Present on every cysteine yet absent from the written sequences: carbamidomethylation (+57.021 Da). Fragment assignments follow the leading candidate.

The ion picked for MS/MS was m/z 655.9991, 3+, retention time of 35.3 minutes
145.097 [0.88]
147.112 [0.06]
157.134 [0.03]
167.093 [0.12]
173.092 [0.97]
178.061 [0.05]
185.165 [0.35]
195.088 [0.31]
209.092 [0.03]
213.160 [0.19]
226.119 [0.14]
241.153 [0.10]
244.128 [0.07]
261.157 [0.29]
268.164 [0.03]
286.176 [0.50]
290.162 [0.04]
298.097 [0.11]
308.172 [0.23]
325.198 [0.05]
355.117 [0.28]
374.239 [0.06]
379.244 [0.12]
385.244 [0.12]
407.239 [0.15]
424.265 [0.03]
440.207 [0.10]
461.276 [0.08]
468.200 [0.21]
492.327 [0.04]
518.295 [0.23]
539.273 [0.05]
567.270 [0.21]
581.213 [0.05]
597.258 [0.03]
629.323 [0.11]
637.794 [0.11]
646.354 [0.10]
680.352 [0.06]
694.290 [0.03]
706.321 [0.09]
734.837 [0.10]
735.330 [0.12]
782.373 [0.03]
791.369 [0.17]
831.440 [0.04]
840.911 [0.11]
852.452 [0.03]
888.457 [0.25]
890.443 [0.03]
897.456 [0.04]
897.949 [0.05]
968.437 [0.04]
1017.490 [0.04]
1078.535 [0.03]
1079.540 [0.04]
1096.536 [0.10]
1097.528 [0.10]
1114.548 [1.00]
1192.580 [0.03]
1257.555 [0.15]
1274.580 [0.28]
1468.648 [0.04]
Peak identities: a2 at 145.097; y1 at 147.112; GH-CO internal at 167.093; b2 at 173.092; IV-CO internal at 185.165; GH internal at 195.088; IV internal at 213.160; y2-NH3 at 244.128; y2 at 261.157; b3-H2O at 268.164; b3 at 286.176; HC internal at 298.097; IGH internal at 308.172; GHC internal at 355.117; y3 at 374.239; b4 at 385.244; VIGH internal at 407.239; y4 at 461.276; IGHC internal at 468.200; y5 at 518.295; y6-NH3 at 629.323; y12^2+ at 637.794; y6 at 646.354; y13^2+ at 706.321; y14^2+ at 734.837; y15-H2O^2+ at 782.373; y15^2+ at 791.369; y8 at 831.440; y16^2+ at 840.911; b8 at 852.452; y9 at 888.457; y17^2+ at 897.456; y10 at 1017.490; b10 at 1078.535; b10 iso1 at 1079.540; y11-H2O at 1096.536; y11-NH3 at 1097.528; y11 at 1114.548; b12 at 1192.580; y12-NH3 at 1257.555; y12 at 1274.580; y14 at 1468.648
First choice: TAIVIGHCPEGGQQGSLNK
Estimated probability: 99%
Close rivals: -
Molecular formula: C82H136N26O28S
Precursor error: +0.8 ppm
Intensity explained: 85%
Bond coverage: 17 of 18
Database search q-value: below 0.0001
Taxon: Dreissena polymorpha
Precursor neutral mass: 1964.975 Da
Residues the ladder does not order: T1-A2

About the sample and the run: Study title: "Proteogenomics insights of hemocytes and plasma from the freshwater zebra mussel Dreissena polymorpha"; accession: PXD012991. Organism: Dreissena polymorpha. Protease for the digest: trypsin. Instrument = Q Exactive.